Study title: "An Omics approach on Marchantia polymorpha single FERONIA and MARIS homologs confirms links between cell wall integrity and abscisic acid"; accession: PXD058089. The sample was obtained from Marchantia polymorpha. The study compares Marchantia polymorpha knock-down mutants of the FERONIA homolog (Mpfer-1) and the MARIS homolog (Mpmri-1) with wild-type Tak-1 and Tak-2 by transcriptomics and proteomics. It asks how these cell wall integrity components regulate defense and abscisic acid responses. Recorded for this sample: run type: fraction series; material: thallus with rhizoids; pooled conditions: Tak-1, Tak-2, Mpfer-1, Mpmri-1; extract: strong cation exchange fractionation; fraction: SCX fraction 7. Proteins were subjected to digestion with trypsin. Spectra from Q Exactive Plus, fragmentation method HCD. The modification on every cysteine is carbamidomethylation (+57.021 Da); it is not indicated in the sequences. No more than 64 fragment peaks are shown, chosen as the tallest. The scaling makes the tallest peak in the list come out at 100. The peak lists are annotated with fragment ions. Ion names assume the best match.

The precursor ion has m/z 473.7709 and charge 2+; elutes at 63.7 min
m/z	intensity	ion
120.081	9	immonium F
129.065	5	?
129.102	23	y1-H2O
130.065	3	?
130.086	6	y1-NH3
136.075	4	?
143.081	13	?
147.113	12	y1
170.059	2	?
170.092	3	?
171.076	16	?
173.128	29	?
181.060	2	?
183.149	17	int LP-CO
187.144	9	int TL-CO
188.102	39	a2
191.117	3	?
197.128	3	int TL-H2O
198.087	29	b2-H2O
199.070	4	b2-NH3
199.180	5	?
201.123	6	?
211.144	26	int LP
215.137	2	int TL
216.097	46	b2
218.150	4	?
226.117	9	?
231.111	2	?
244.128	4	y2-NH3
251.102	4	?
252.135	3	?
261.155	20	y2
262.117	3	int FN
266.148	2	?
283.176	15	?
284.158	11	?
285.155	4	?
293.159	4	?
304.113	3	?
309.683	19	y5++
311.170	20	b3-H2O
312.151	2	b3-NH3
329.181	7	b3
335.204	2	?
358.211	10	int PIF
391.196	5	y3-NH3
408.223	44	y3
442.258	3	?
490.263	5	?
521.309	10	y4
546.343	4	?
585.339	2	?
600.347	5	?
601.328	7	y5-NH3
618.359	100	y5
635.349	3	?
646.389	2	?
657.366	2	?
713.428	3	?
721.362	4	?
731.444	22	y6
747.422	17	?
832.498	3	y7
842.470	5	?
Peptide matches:
- NTLPIFNK (secure)
Calculated mass: 945.5284 Da | Error: -1.2 ppm | Intensity explained: 70% | Backbone bonds with an ion: 7 of 7 | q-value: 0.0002 | Neutral mass: 945.527 Da | Residues whose order the peaks leave open: none